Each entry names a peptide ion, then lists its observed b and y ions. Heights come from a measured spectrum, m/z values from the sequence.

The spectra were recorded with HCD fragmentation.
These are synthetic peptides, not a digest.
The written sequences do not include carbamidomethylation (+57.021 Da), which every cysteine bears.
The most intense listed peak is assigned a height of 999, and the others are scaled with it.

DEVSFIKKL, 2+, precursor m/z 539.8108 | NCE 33
132.1019 40 y1
245.0768 999 b2
260.1969 180 y2
324.7258 20 y5²⁺
344.1452 110 b3
368.2418 50 y6²⁺
388.2918 200 y3
417.7760 120 y7²⁺
431.1772 40 b4
482.2973 20 y8²⁺
501.3759 70 y4
578.2457 10 b5
648.4443 90 y5
735.4763 280 y6
834.5447 110 y7
947.5197 10 b8

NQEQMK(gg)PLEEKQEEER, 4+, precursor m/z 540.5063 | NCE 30
175.1190 30 y1
243.1088 60 b2
304.1616 40 y2
372.1514 40 b3
409.7038 20 y6²⁺
429.5456 140 y10³⁺
433.2041 20 y3
437.1978 10 b6²⁺
474.2251 30 y7²⁺
500.2100 70 b4
510.2582 40 y11³⁺
538.7463 70 y8²⁺
553.9384 20 y12³⁺
562.2467 40 y4
595.2884 130 y9²⁺
631.2504 70 b5
643.8148 999 y10²⁺
682.3250 10 y15³⁺
690.3053 70 y5
764.8837 40 y11²⁺
818.4003 40 y6
830.4040 20 y12²⁺
947.4429 30 y7
1076.4855 50 y8
1189.5696 10 y9

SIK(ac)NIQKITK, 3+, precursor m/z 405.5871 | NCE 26
147.1128 70 y1
201.1234 70 b2
248.1605 90 y2
361.2445 40 y3
371.2289 30 b3
422.7662 50 y7²⁺
485.2718 20 b4
489.3395 60 y4
507.8189 999 y8²⁺
564.3610 90 y9²⁺
598.3559 20 b5
617.3981 50 y5
730.4822 60 y6
844.5251 60 y7

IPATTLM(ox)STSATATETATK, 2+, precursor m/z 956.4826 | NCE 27
147.1128 55 y1
211.1441 222 b2
248.1605 222 y2
282.1812 166 b3
319.1976 166 y3
383.2289 166 b4
420.2453 278 y4
484.2766 333 b5
549.2878 111 y5
597.3607 166 b6
650.3356 166 y6
721.3727 166 y7
744.3961 166 b7
815.8956 55 y16²⁺
822.4203 222 y8
831.4280 55 b8
893.4575 166 y9
899.9406 999 y18²⁺
980.4895 278 y10
1081.5371 222 y11
1168.5692 444 y12
1315.6046 389 y13
1428.6886 166 y14
1529.7363 166 y15
1630.7841 55 y16
1701.8212 55 y17

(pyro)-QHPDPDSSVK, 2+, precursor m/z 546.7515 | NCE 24
147.1128 70 y1
246.1812 20 y2
249.0982 999 b2
346.1510 20 b3
420.2453 140 y4
422.7060 200 y8²⁺
461.1779 240 b4
535.2722 10 y5
632.3250 330 y6
673.2576 120 b6
747.3519 50 y7
844.4047 939 y8
847.3217 20 b8
946.3901 40 b9